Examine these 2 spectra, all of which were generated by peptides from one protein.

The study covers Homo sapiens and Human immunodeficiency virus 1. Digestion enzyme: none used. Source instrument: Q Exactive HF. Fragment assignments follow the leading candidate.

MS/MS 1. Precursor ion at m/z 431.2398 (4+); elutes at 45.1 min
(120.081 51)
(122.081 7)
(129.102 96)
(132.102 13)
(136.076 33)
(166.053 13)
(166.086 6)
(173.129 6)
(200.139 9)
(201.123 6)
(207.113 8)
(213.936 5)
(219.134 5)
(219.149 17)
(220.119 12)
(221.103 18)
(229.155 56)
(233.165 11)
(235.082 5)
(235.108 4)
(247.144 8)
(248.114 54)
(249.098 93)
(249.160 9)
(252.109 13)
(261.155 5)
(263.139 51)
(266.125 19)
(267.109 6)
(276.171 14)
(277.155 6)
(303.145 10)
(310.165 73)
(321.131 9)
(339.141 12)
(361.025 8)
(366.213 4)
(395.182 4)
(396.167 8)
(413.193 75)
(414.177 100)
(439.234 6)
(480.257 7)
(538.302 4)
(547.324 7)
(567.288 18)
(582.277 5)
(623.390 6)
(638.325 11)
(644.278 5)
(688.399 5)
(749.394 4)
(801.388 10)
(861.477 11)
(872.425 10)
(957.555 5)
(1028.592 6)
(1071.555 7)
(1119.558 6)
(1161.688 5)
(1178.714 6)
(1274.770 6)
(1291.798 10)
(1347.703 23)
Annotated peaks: 132.10 y1, 229.16 y2, 366.21 y3, 480.26 y4, 567.29 y5, 638.33 y6, 801.39 y7, 872.43 y8, 1071.56 y10, 1347.70 y12, 247.14 b2, 538.30 b4, 219.15 a2, 861.48 prec²⁺, 321.13 int SNH-H2O, 339.14 int SNH, 439.23 int FKY, 120.08 immonium F, 136.08 immonium Y
First choice: VFKYLAKAYASNHPI
Conf.: almost certain

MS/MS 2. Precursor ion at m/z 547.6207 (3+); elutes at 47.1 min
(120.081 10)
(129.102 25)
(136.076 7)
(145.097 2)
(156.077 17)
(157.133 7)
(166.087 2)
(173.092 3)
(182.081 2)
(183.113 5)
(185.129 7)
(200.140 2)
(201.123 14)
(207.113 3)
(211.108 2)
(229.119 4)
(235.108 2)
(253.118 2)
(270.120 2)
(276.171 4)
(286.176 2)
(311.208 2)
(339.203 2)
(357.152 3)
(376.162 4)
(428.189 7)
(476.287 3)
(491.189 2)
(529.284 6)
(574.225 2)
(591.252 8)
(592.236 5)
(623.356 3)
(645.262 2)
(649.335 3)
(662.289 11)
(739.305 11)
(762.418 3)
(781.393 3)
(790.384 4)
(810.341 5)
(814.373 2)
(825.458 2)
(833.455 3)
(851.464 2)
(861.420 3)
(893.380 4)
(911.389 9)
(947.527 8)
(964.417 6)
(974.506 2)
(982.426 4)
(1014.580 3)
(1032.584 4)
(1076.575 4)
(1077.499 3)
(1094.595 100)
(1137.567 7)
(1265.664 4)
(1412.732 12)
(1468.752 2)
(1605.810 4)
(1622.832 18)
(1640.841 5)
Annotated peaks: 156.08 y1, 270.12 y2, 357.15 y3, 428.19 y4, 591.25 y5, 662.29 y6, 790.38 y7, 861.42 y8, 974.51 y9, 1137.57 y10, 1265.66 y11, 1412.73 y12, 229.12 b2, 851.46 b7, 574.23 y5-NH3, 645.26 y6-NH3, 211.11 b2-H2O, 649.34 b5-H2O, 762.42 b6-H2O, 833.46 b7-H2O, 1032.58 b9-H2O, 1468.75 b13-NH3, 201.12 a2, 1640.84 prec, 476.29 int KYLA, 120.08 immonium F, 136.08 immonium Y
First choice: EVFKYLAKAYASNH
Conf.: almost certain

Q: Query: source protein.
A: Carboxypeptidase D (CPD, O75976, Homo sapiens).

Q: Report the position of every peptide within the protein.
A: EVFKYLAKAYASNH (286-299), VFKYLAKAYASNHPI (287-301).

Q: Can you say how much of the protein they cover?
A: A total of 16 of 1380 residues (1%).